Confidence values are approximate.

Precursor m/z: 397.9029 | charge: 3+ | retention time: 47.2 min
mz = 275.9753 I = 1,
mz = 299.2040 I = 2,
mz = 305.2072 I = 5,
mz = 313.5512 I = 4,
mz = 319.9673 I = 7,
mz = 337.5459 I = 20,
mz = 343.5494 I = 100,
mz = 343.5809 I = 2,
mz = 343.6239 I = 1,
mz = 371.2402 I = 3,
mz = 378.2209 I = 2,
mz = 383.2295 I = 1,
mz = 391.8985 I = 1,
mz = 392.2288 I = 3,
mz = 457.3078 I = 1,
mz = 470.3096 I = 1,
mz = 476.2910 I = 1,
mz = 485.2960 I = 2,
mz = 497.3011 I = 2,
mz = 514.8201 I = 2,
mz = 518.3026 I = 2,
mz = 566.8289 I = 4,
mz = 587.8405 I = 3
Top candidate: RTIVIRRDY 90%
Mods: none
Monoisotopic mass: 1190.6884 Da
Precursor error: -1.3 ppm
Explained intensity: 7%
Bond coverage: 3 of 8
Protein match: Small ribosomal subunit protein uS17 (RPS11, P62280)
Residues the ladder does not order: T2-I3, I5-Y9
Peak labels: precursor-NH3^3 at 392.2288, b3 at 371.2402, b8-NH3^2 at 497.3011, y8^2 at 518.3026, precursor-H2O^3 at 391.8985, b4 at 470.3096

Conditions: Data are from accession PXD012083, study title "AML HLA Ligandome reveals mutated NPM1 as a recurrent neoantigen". The sample was sourced from Homo sapiens. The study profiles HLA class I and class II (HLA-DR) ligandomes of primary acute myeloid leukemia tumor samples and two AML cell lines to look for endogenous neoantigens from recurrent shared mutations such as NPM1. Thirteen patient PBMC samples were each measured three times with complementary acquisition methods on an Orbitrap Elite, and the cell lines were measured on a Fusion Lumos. Sample conditions: material: peripheral blood mononuclear cells; clinical group: acute myeloid leukemia; extract: HLA-bound peptides (immunoprecipitation). Note that the peptides were measured with no protease digestion. Fragmentation type: CID.